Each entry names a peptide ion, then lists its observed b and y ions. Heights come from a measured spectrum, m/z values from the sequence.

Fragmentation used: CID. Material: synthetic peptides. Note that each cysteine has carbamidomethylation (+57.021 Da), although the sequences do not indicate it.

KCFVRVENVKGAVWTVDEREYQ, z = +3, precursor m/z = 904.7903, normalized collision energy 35
m/z: 289.133; RelativeIntensity: 1; id: b2
m/z: 310.140; RelativeIntensity: 1; id: y2
m/z: 517.266; RelativeIntensity: 2; id: b8(2+)
m/z: 535.270; RelativeIntensity: 2; id: b4
m/z: 566.800; RelativeIntensity: 13; id: b9(2+)
m/z: 595.283; RelativeIntensity: 10; id: y4
m/z: 613.278; RelativeIntensity: 2; id: y9(2+)
m/z: 630.848; RelativeIntensity: 26; id: b10(2+)
m/z: 659.358; RelativeIntensity: 11; id: b11(2+)
m/z: 691.371; RelativeIntensity: 3; id: b5
m/z: 694.877; RelativeIntensity: 31; id: b12(2+)
m/z: 698.331; RelativeIntensity: 2; id: y11(2+)
m/z: 724.326; RelativeIntensity: 61; id: y5
m/z: 726.841; RelativeIntensity: 3; id: y12(2+)
m/z: 744.411; RelativeIntensity: 100; id: b13(2+)
m/z: 790.439; RelativeIntensity: 12; id: b6
m/z: 837.451; RelativeIntensity: 68; id: b14(2+)
m/z: 839.353; RelativeIntensity: 35; id: y6
m/z: 840.423; RelativeIntensity: 47; id: y14(2+)
m/z: 887.975; RelativeIntensity: 13; id: b15(2+)
m/z: 897.444; RelativeIntensity: 1; id: y15(2+)
m/z: 919.482; RelativeIntensity: 11; id: b7
m/z: 937.509; RelativeIntensity: 25; id: b16(2+)
m/z: 938.421; RelativeIntensity: 32; id: y7
m/z: 995.022; RelativeIntensity: 72; id: b17(2+)
m/z: 1011.500; RelativeIntensity: 2; id: y17(2+)
m/z: 1033.525; RelativeIntensity: 8; id: b8
m/z: 1039.469; RelativeIntensity: 61; id: y8
m/z: 1059.544; RelativeIntensity: 16; id: b18(2+)
m/z: 1089.551; RelativeIntensity: 2; id: y18(2+)
m/z: 1132.593; RelativeIntensity: 35; id: b9
m/z: 1137.594; RelativeIntensity: 9; id: b19(2+)
m/z: 1139.085; RelativeIntensity: 4; id: y19(2+)
m/z: 1202.115; RelativeIntensity: 20; id: b20(2+)
m/z: 1212.619; RelativeIntensity: 7; id: y20(2+)
m/z: 1225.548; RelativeIntensity: 94; id: y9
m/z: 1260.688; RelativeIntensity: 12; id: b10
m/z: 1283.647; RelativeIntensity: 48; id: b21(2+)
m/z: 1292.634; RelativeIntensity: 18; id: y21(2+)
m/z: 1324.617; RelativeIntensity: 22; id: y10
m/z: 1388.747; RelativeIntensity: 2; id: b12
m/z: 1395.654; RelativeIntensity: 8; id: y11
m/z: 1452.675; RelativeIntensity: 25; id: y12
m/z: 1487.815; RelativeIntensity: 2; id: b13
m/z: 1580.770; RelativeIntensity: 2; id: y13

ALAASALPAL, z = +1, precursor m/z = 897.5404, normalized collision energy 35
m/z: 300.192; RelativeIntensity: 2; id: y3
m/z: 327.203; RelativeIntensity: 2; id: b4
m/z: 413.276; RelativeIntensity: 5; id: y4
m/z: 414.235; RelativeIntensity: 3; id: b5
m/z: 485.272; RelativeIntensity: 24; id: b6
m/z: 571.345; RelativeIntensity: 2; id: y6
m/z: 598.356; RelativeIntensity: 100; id: b7
m/z: 642.382; RelativeIntensity: 2; id: y7
m/z: 695.409; RelativeIntensity: 3; id: b8
m/z: 713.419; RelativeIntensity: 1; id: y8
m/z: 766.446; RelativeIntensity: 12; id: b9

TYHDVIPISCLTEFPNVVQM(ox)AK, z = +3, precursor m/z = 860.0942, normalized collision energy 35
m/z: 365.185; RelativeIntensity: 3; id: y3
m/z: 451.742; RelativeIntensity: 17; id: y8(2+)
m/z: 493.244; RelativeIntensity: 9; id: y4
m/z: 525.276; RelativeIntensity: 17; id: y9(2+)
m/z: 589.797; RelativeIntensity: 2; id: y10(2+)
m/z: 592.312; RelativeIntensity: 14; id: y5
m/z: 593.782; RelativeIntensity: 7; id: b10(2+)
m/z: 616.273; RelativeIntensity: 3; id: b5
m/z: 640.321; RelativeIntensity: 4; id: y11(2+)
m/z: 650.324; RelativeIntensity: 4; id: b11(2+)
m/z: 691.381; RelativeIntensity: 6; id: y6
m/z: 696.863; RelativeIntensity: 2; id: y12(2+)
m/z: 700.848; RelativeIntensity: 9; id: b12(2+)
m/z: 729.357; RelativeIntensity: 22; id: b6
m/z: 765.369; RelativeIntensity: 21; id: b13(2+)
m/z: 776.879; RelativeIntensity: 3; id: y13(2+)
m/z: 805.424; RelativeIntensity: 6; id: y7
m/z: 820.395; RelativeIntensity: 4; id: y14(2+)
m/z: 826.409; RelativeIntensity: 2; id: b7
m/z: 838.903; RelativeIntensity: 88; id: b14(2+)
m/z: 876.937; RelativeIntensity: 1; id: y15(2+)
m/z: 887.429; RelativeIntensity: 3; id: b15(2+)
m/z: 902.476; RelativeIntensity: 100; id: y8
m/z: 925.463; RelativeIntensity: 30; id: y16(2+)
m/z: 939.493; RelativeIntensity: 5; id: b8
m/z: 944.451; RelativeIntensity: 3; id: b16(2+)
m/z: 982.005; RelativeIntensity: 3; id: y17(2+)
m/z: 993.985; RelativeIntensity: 24; id: b17(2+)
m/z: 1026.526; RelativeIntensity: 2; id: b9
m/z: 1043.519; RelativeIntensity: 29; id: b18(2+)
m/z: 1049.545; RelativeIntensity: 42; id: y9
m/z: 1107.549; RelativeIntensity: 13; id: b19(2+)
m/z: 1178.587; RelativeIntensity: 11; id: y10
m/z: 1181.066; RelativeIntensity: 5; id: b20(2+)
m/z: 1186.556; RelativeIntensity: 2; id: b10
m/z: 1216.585; RelativeIntensity: 18; id: b21(2+)
m/z: 1279.635; RelativeIntensity: 9; id: y11
m/z: 1299.640; RelativeIntensity: 4; id: b11
m/z: 1400.688; RelativeIntensity: 2; id: b12
m/z: 1529.730; RelativeIntensity: 7; id: b13
m/z: 1676.799; RelativeIntensity: 6; id: b14

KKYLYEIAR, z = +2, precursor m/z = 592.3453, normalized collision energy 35
m/z: 175.119; RelativeIntensity: 1; id: y1
m/z: 257.197; RelativeIntensity: 7; id: b2
m/z: 359.240; RelativeIntensity: 7; id: y3
m/z: 413.229; RelativeIntensity: 3; id: b6(2+)
m/z: 420.261; RelativeIntensity: 3; id: b3
m/z: 464.250; RelativeIntensity: 2; id: y7(2+)
m/z: 488.283; RelativeIntensity: 7; id: y4
m/z: 505.289; RelativeIntensity: 2; id: b8(2+)
m/z: 528.298; RelativeIntensity: 100; id: y8(2+)
m/z: 533.345; RelativeIntensity: 11; id: b4
m/z: 651.346; RelativeIntensity: 22; id: y5
m/z: 696.408; RelativeIntensity: 2; id: b5
m/z: 764.430; RelativeIntensity: 27; id: y6
m/z: 825.451; RelativeIntensity: 4; id: b6
m/z: 927.493; RelativeIntensity: 79; id: y7
m/z: 1009.572; RelativeIntensity: 3; id: b8
m/z: 1055.588; RelativeIntensity: 23; id: y8

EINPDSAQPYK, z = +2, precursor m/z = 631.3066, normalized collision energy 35
m/z: 243.134; RelativeIntensity: 25; id: b2
m/z: 310.176; RelativeIntensity: 2; id: y2
m/z: 357.177; RelativeIntensity: 23; id: b3
m/z: 407.229; RelativeIntensity: 40; id: y3
m/z: 453.222; RelativeIntensity: 9; id: y8(2+)
m/z: 510.243; RelativeIntensity: 58; id: y9(2+)
m/z: 535.287; RelativeIntensity: 7; id: y4
m/z: 569.257; RelativeIntensity: 3; id: b5
m/z: 606.325; RelativeIntensity: 4; id: y5
m/z: 656.289; RelativeIntensity: 2; id: b6
m/z: 693.357; RelativeIntensity: 8; id: y6
m/z: 727.326; RelativeIntensity: 4; id: b7
m/z: 808.384; RelativeIntensity: 6; id: y7
m/z: 855.384; RelativeIntensity: 27; id: b8
m/z: 905.436; RelativeIntensity: 100; id: y8
m/z: 1019.479; RelativeIntensity: 78; id: y9
m/z: 1115.500; RelativeIntensity: 4; id: b10

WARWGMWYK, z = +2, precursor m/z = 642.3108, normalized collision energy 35
m/z: 258.124; RelativeIntensity: 2; id: b2
m/z: 310.176; RelativeIntensity: 30; id: y2
m/z: 414.225; RelativeIntensity: 14; id: b3
m/z: 487.726; RelativeIntensity: 8; id: b7(2+)
m/z: 496.255; RelativeIntensity: 20; id: y3
m/z: 513.753; RelativeIntensity: 9; id: y7(2+)
m/z: 549.271; RelativeIntensity: 13; id: y8(2+)
m/z: 569.258; RelativeIntensity: 14; id: b8(2+)
m/z: 600.304; RelativeIntensity: 9; id: b4
m/z: 627.296; RelativeIntensity: 12; id: y4
m/z: 657.326; RelativeIntensity: 6; id: b5
m/z: 684.317; RelativeIntensity: 8; id: y5
m/z: 788.366; RelativeIntensity: 50; id: b6
m/z: 870.397; RelativeIntensity: 19; id: y6
m/z: 974.445; RelativeIntensity: 100; id: b7
m/z: 1026.498; RelativeIntensity: 10; id: y7
m/z: 1097.535; RelativeIntensity: 4; id: y8
m/z: 1137.509; RelativeIntensity: 83; id: b8

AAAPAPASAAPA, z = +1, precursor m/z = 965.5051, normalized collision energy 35
m/z: 479.261; RelativeIntensity: 1; id: b6
m/z: 637.330; RelativeIntensity: 21; id: b8
m/z: 655.341; RelativeIntensity: 1; id: y8
m/z: 708.367; RelativeIntensity: 100; id: b9
m/z: 752.394; RelativeIntensity: 51; id: y9
m/z: 779.405; RelativeIntensity: 4; id: b10
m/z: 823.431; RelativeIntensity: 10; id: y10
m/z: 876.457; RelativeIntensity: 12; id: b11

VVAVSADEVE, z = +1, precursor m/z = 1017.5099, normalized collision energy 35
m/z: 369.250; RelativeIntensity: 2; id: b4
m/z: 456.282; RelativeIntensity: 2; id: b5
m/z: 527.319; RelativeIntensity: 4; id: b6
m/z: 562.235; RelativeIntensity: 1; id: y5
m/z: 642.346; RelativeIntensity: 8; id: b7
m/z: 649.268; RelativeIntensity: 8; id: y6
m/z: 748.336; RelativeIntensity: 7; id: y7
m/z: 771.388; RelativeIntensity: 64; id: b8
m/z: 819.373; RelativeIntensity: 7; id: y8
m/z: 870.457; RelativeIntensity: 100; id: b9